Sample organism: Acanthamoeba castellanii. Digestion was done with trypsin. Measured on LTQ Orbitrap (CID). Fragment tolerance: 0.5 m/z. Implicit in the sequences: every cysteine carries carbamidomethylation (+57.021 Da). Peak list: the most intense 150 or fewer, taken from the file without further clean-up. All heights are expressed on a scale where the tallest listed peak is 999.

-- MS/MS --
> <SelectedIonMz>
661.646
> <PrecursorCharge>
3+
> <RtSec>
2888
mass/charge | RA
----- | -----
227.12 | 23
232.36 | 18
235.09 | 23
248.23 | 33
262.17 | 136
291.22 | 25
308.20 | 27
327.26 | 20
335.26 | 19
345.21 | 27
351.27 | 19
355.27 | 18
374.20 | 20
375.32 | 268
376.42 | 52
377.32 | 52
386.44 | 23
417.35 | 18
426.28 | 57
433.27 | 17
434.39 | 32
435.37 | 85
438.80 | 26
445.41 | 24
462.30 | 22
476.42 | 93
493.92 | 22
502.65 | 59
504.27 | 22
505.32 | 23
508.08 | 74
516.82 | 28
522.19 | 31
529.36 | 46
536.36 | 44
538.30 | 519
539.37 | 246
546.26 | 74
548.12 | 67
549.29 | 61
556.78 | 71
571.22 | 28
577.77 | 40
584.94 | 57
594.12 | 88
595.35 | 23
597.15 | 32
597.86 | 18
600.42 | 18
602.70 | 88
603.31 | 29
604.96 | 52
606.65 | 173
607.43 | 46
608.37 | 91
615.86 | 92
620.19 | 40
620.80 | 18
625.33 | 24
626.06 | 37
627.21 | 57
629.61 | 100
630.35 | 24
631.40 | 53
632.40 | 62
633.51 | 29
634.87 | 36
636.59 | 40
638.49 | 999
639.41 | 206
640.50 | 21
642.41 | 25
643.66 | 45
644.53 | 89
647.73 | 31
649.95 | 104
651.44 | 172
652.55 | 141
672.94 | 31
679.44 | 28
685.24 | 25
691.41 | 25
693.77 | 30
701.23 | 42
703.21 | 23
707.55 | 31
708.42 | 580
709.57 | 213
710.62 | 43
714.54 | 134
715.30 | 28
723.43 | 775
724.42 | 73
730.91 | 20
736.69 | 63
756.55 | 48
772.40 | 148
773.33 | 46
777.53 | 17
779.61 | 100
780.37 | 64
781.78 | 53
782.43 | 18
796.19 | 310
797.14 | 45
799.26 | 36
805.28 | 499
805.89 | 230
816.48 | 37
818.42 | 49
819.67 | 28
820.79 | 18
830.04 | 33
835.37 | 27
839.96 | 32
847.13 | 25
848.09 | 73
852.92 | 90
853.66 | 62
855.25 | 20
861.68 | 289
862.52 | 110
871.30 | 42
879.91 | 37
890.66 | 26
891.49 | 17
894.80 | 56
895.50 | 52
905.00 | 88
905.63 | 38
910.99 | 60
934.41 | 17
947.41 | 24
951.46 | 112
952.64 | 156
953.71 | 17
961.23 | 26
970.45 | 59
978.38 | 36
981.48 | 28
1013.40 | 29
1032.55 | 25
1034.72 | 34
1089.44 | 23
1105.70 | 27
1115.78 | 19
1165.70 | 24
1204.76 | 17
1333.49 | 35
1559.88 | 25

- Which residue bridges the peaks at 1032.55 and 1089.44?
  It works out to 56.89, which fits glycine (G) (residue mass 57.02).

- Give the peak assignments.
  262.17 y2; 375.32 y3; 538.30 y4; 651.44 y5; 708.42 y6; 779.61 y7; 951.46 y9; 476.42 y9(2+); 606.65 y11(2+); 649.95 y12(2+); 308.20 b3; 685.24 b6; 772.40 b7; 435.37 b8(2+); 1032.55 b9; 1089.44 b10; 602.70 b11(2+); 638.49 b12(2+); 723.43 b14(2+); 805.28 b15(2+); 861.68 b16(2+); 905.00 b17(2+); 691.41 y6-17; 714.54 b14-18(2+); 796.19 b15-18(2+); 376.42 y3 isotope; 539.37 y4 isotope; 709.57 y6 isotope; 773.33 b7 isotope

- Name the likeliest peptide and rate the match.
  1. GLHDFDSPYGDAGLYLSR	99%

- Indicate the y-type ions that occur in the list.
  y2, y3, y4, y5, y6, y7, y9, y11 and y12.